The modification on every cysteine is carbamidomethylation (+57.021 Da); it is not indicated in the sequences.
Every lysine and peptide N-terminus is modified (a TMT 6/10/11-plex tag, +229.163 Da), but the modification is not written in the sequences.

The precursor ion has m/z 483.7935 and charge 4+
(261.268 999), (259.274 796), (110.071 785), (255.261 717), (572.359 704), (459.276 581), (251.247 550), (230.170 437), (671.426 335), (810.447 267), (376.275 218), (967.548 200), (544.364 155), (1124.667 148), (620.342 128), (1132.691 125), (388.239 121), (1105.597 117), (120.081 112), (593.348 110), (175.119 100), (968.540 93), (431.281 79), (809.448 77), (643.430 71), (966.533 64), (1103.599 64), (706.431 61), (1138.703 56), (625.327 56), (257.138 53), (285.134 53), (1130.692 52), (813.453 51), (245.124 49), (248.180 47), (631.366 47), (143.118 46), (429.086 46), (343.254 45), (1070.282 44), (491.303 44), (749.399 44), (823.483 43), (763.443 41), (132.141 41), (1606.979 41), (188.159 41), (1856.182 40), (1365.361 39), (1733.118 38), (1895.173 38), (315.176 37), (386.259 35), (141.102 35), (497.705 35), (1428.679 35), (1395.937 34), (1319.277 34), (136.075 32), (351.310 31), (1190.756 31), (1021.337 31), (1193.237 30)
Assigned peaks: 110.071 = Imm-H, 572.359 = b4, 459.276 = b3, 230.170 = tag ion, 671.426 = b5, 376.275 = y1, 544.364 = a4, 1124.667 = y5, 620.342 = y3, 388.239 = b2, 120.081 = Imm-F, 431.281 = a3, 643.430 = a5, 631.366 = y6 2+, 491.303 = y2, 749.399 = FKED internal, 823.483 = y10 2+
Possible identities:
* GTALVHFKEDK (prob. 0.99)
Molecular formula: C80[13C]12H149N18[15N]3O23 | Calculated monoisotopic mass: 1931.1449 Da | Mass error: +0.0 ppm | Bonds covered: 9 of 10 | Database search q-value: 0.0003 | Source protein: 3-methylcrotonyl-CoA carboxylase alpha subunit (MGAL_10B020298, A0A8B6HQN1) | Position in protein: 698-708 | Order taken from the database: F7-K8

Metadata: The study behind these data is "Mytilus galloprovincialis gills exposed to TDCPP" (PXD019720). This sample is of Mytilus galloprovincialis origin. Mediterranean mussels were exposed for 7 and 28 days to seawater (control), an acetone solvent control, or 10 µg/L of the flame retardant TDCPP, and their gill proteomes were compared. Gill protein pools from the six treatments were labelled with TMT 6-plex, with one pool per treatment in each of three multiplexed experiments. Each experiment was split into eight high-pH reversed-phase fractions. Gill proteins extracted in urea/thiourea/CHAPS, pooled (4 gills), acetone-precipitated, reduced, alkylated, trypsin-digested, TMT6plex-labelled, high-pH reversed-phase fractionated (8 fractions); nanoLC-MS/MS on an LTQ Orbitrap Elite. Recorded for this sample: run type: fraction series; material: gills; mixed conditions: control, solvent control (acetone) and TDCPP 10 µg/L at 7 and 28 days; extract: high pH reversed-phase peptide fraction; fraction: fraction 6. Proteins were subjected to digestion with trypsin. Spectra from LTQ Orbitrap Elite.